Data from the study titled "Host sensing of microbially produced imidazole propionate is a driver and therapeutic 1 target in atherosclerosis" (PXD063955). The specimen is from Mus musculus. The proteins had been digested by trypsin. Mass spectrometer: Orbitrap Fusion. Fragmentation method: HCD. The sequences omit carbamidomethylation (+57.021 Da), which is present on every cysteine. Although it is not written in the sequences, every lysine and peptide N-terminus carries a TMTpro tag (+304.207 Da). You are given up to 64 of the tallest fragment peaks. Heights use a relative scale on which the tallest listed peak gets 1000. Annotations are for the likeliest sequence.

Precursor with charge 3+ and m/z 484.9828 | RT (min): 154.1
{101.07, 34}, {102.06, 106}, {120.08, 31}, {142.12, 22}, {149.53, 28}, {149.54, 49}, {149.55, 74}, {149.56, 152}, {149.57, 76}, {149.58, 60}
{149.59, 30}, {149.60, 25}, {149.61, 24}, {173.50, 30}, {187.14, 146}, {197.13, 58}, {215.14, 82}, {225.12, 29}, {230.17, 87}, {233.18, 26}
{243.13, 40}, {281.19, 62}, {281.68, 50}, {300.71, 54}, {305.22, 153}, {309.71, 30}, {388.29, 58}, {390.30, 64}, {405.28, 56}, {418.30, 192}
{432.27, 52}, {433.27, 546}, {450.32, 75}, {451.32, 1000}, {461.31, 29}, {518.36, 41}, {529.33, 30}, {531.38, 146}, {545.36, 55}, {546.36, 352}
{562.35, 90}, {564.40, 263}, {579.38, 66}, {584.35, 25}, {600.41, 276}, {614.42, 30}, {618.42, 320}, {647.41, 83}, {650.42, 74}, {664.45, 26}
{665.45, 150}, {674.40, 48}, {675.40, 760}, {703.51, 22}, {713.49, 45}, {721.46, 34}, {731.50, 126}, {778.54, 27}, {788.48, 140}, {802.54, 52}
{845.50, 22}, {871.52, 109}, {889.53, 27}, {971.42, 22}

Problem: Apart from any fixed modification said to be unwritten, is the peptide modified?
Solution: Negative.

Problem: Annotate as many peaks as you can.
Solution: y1 = 451.32, y2 = 564.40, y3 = 665.45, y4 = 778.54, b1 = 433.27, b2 = 546.36, b3 = 675.40, b4 = 788.48, b5 = 889.53, b2-NH3 = 529.33, b5-H2O = 871.52, a1 = 405.28, a2 = 518.36, a3 = 647.41, LT-CO internal = 187.14, LT-H2O internal = 197.13, LT internal = 215.14, LE-H2O internal = 225.12, LE internal = 243.13, Imm-Q = 101.07, Imm-E = 102.06, tag ion = 305.22

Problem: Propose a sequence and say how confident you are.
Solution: {"QLELTLK": "99%"}

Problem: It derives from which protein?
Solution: Arfaptin-1 (Arfip1, G5E8V9), residues 347 to 353 (not unique: other genes encoding it, 1).